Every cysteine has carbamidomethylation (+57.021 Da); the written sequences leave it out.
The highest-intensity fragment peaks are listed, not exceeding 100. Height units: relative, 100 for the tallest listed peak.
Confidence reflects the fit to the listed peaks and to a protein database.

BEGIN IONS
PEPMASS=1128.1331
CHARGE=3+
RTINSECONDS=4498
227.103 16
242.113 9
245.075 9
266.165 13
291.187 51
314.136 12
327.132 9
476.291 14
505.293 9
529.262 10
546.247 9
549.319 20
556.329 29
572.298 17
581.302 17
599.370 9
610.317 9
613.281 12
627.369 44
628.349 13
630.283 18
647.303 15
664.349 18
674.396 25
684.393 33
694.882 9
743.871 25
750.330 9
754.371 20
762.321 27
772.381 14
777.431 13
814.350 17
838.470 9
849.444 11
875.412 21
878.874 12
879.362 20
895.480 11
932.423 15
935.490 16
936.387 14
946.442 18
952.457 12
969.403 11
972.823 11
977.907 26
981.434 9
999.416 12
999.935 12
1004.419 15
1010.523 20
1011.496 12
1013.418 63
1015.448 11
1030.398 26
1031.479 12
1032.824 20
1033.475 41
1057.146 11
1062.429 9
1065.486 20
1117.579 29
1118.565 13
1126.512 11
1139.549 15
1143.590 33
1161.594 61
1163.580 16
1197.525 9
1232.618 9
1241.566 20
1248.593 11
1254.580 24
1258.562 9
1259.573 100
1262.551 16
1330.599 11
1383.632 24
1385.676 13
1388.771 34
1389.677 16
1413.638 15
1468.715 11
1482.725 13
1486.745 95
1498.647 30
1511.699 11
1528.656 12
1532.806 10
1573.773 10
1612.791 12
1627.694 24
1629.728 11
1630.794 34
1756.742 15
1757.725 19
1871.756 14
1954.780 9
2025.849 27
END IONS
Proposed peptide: GAR(+6.02)PPAAGPGGDEDEDEEDT(+79.97)APESALDTS(+79.97)LDK(+4.03), strong, 95%
Mods: a heavy SILAC label on R3, phosphorylation on T20, phosphorylation on S29 and a SILAC label on K32
Molecular formula: C124[13C]6H200[2H]4N36O65P2
Calculated monoisotopic mass: 3381.3692 Da
Precursor error: +2.4 ppm
Share of listed intensity explained: 56%
Bonds covered: 23 of 31
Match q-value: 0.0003
Protein: Inverted formin-2 (INF2, Q27J81)
Location: 1160-1191
Taxon: Homo sapiens
Peaks accounted for:
266.165: y2
546.247: y4
647.303: y5
762.321: y6
875.412: y7
946.442: y8
1033.475: y9
1259.573: y11
630.283: y11²⁺
1330.599: y12
291.187: b3
556.329: b6
627.369: b7
684.393: b8
838.470: b10
895.480: b11
1010.523: b12
1139.549: b13
1254.580: b14
1383.632: b15
1498.647: b16
1627.694: b17
814.350: b17²⁺
1756.742: b18
878.874: b18²⁺
1871.756: b19
936.387: b19²⁺
1062.429: b21²⁺
549.319: y5-H3PO4
664.349: y6-H3PO4
777.431: y7-H3PO4
935.490: y9-H3PO4
1015.448: y9-H2O
1161.594: y11-H3PO4
1241.566: y11-H2O
581.302: y11-H3PO4²⁺
1232.618: y12-H3PO4
1413.638: y13-H3PO4
1528.656: y14-H3PO4
1954.780: b20-H3PO4
977.907: b20-H3PO4²⁺
2025.849: b21-H3PO4
1013.418: b21-H3PO4²⁺
599.370: a7
227.103: int. PE
245.075: int. DE
314.136: int. PES
327.132: int. PGGD
613.281: int. PESALD

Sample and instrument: Source species: Homo sapiens. The sample: strain: Jurkat (CD22BBz CAR clone) co-incubated with NALM6; material: cells; time: 15 min co-incubation; extract: phosphopeptides (TiO2 and Fe-NTA enrichment); fraction: high pH fraction 5. Protease for the digest: trypsin. Acquired on Q Exactive HF-X with HCD.